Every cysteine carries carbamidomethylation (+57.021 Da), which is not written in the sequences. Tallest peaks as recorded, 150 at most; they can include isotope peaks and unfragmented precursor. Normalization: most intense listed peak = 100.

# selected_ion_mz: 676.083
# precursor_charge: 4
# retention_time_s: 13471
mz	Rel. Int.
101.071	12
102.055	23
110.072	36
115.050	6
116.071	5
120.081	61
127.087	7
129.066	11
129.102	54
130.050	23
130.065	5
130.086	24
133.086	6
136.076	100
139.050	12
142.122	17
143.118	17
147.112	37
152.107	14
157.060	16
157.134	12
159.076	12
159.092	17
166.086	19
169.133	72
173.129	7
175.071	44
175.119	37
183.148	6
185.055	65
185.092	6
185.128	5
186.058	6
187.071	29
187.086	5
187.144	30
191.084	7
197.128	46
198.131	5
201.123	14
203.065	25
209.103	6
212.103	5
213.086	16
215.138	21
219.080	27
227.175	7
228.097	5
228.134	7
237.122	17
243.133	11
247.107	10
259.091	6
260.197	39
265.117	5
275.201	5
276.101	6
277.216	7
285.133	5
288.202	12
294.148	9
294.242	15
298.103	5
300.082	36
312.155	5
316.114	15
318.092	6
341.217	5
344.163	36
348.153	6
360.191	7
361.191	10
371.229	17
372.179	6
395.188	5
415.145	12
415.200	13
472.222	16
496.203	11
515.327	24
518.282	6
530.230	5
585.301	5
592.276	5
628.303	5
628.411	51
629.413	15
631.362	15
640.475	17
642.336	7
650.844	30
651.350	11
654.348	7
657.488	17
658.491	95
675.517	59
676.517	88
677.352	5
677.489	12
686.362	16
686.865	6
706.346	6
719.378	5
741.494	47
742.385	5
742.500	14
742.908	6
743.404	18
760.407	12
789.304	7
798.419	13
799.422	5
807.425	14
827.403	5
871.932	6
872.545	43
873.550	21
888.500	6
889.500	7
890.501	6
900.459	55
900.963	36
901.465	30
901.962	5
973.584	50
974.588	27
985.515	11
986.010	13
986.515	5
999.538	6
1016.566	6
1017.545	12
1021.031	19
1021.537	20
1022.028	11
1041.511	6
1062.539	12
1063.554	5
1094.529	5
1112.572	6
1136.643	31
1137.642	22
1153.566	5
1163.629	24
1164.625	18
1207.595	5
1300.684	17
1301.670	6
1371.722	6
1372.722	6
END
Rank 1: DSDPVM[+15.9949]AGIGEEIAHFQKELEELK, 0.99
Modified residues: oxidation on M6
Calculated monoisotopic mass: 2700.2953 Da
Share of listed intensity explained: 40%
Backbone bonds with an ion: 19 of 23
Protein's organism: Homo sapiens
Residues whose order the peaks leave open: D1-S2, V5-M6, G10-E11
Annotation:
y1 147.11
y2 260.20
y4 518.28
y5 631.36
y6 760.41
y7 888.50
y8 1016.57
y9 1163.63
y10 1300.68
y10^2 650.84
y11 1371.72
y11^2 686.36
y12^2 742.91
y13^2 807.43
y15^2 900.46
y17^2 985.52
y18^2 1021.03
b2 203.07
b3 318.09
b4 415.15
b8 789.30
y1-H2O 129.10
y1-NH3 130.09
y3-H2O 371.23
y8-NH3 999.54
y10-NH3^2 642.34
y13-H2O^2 798.42
b2-H2O 185.06
b3-H2O 300.08
b5-H2O 496.20
a2 175.07
internal GIG 228.13
internal M[+15.9949]AG 276.10
internal GEE-H2O 298.10
internal DPV 312.16
internal GEE 316.11
internal PVM[+15.9949] 344.16
internal PVM[+15.9949]A 415.20
internal PVM[+15.9949]AG 472.22
internal PVM[+15.9949]AGI 585.30
imm Q 101.07
imm E 102.06
imm H 110.07
imm F 120.08
b2-H2O isotope 186.06
y10^2 isotope 651.35
y11^2 isotope 686.87
y7 isotope 889.50
y7 2nd isotope 890.50
y15^2 isotope 900.96
y15^2 2nd isotope 901.47
y15^2 3rd isotope 901.96
y17^2 isotope 986.01
y17^2 2nd isotope 986.52
y18^2 isotope 1021.54
y9 isotope 1164.63
y11 isotope 1372.72

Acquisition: Taxon: Homo sapiens. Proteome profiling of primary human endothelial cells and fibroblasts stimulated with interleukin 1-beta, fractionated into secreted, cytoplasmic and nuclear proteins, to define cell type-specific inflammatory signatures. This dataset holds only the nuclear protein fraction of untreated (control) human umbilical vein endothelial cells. Sample details: strain: primary human umbilical vein endothelial cells (HUVEC); material: cells; extract: nuclear protein fraction; treatment: untreated control; method: Q Exactive, data-dependent label-free. Digest: trypsin. MS2 fragmentation method: HCD.